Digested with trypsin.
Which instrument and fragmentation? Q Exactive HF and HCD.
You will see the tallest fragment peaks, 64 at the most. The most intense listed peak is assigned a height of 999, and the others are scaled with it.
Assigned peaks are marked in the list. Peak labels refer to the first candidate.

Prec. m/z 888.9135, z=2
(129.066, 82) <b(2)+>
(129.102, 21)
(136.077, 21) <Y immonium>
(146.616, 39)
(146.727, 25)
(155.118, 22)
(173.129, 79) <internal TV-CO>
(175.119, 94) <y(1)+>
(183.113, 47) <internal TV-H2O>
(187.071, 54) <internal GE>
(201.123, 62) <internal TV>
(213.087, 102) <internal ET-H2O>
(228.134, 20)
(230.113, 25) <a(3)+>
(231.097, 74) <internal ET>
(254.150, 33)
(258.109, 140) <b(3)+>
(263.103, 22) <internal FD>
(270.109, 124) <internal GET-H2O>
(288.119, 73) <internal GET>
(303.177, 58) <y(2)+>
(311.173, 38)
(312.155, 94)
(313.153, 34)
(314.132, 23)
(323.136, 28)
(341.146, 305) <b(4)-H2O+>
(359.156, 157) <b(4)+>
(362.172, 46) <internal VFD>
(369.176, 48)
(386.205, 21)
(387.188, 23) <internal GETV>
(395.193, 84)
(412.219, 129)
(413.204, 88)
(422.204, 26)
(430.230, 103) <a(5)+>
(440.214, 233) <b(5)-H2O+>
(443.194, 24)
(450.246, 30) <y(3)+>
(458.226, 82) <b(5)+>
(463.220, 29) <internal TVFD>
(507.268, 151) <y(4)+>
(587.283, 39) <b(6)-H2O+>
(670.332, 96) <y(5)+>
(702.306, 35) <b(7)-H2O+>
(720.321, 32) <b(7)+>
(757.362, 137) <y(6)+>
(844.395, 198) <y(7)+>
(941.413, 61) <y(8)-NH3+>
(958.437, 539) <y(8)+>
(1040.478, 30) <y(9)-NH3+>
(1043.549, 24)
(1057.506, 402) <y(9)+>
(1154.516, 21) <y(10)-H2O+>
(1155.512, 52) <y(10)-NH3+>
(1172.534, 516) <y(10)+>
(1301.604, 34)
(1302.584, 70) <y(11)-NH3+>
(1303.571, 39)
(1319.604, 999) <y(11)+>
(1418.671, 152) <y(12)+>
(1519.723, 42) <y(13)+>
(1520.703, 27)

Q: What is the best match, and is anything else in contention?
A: {"AGETVFDVNSSYGFQR": "99%"}

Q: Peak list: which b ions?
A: b2, b3, b4, b5 and b7.

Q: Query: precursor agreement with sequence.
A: The theoretical value, m/z 888.9130, yields a relative error of +0.5 ppm.